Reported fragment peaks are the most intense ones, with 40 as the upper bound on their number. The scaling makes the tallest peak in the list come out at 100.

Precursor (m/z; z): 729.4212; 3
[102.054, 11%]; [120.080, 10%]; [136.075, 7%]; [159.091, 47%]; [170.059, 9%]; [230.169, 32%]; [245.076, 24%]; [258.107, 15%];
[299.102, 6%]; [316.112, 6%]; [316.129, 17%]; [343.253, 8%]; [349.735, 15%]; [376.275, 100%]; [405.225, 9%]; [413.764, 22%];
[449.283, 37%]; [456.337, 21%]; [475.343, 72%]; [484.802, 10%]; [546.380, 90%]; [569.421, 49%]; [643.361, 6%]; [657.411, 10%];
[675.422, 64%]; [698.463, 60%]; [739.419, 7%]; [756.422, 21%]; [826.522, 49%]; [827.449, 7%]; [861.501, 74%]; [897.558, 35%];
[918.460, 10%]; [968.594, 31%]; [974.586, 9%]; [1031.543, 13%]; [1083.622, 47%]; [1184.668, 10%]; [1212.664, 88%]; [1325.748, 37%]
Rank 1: [+229.1629]-LLLEQAADEIWEAVK[+229.1629]
Match probability: 99%
Formula: C95[13C]8H166N20[15N]2O29; Calculated monoisotopic mass: 2185.2400 Da; Share of listed intensity explained: 84%; Cleavages seen: 14 of 14; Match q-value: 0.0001; Organism: Felis catus
Fragment annotation:
[102.054, 11%] <E immonium>; [120.080, 10%] <none>; [136.075, 7%] <none>; [159.091, 47%] <W immonium>; [170.059, 9%] <none>; [230.169, 32%] <whole tag>; [245.076, 24%] <int(DE)>; [258.107, 15%] <int(EQ)>;
[299.102, 6%] <none>; [316.112, 6%] <int(ADE)>; [316.129, 17%] <int(WE)>; [343.253, 8%] <b1>; [349.735, 15%] <none>; [376.275, 100%] <y1>; [405.225, 9%] <none>; [413.764, 22%] <none>;
[449.283, 37%] <none>; [456.337, 21%] <b2>; [475.343, 72%] <y2>; [484.802, 10%] <none>; [546.380, 90%] <y3>; [569.421, 49%] <b3>; [643.361, 6%] <none>; [657.411, 10%] <y4-H2O>;
[675.422, 64%] <y4>; [698.463, 60%] <b4>; [739.419, 7%] <none>; [756.422, 21%] <none>; [826.522, 49%] <b5>; [827.449, 7%] <none>; [861.501, 74%] <y5>; [897.558, 35%] <b6>;
[918.460, 10%] <none>; [968.594, 31%] <b7>; [974.586, 9%] <y6>; [1031.543, 13%] <none>; [1083.622, 47%] <b8>; [1184.668, 10%] <a9>; [1212.664, 88%] <b9>; [1325.748, 37%] <b10>

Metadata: Sample: Felis catus. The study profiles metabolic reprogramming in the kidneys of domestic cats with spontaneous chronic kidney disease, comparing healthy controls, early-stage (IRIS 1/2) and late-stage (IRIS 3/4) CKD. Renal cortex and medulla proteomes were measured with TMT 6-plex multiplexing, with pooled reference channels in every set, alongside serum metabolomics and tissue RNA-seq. Sample details: material: kidney cortex. Protease used: trypsin. For these measurements the instrument was Orbitrap Fusion Lumos.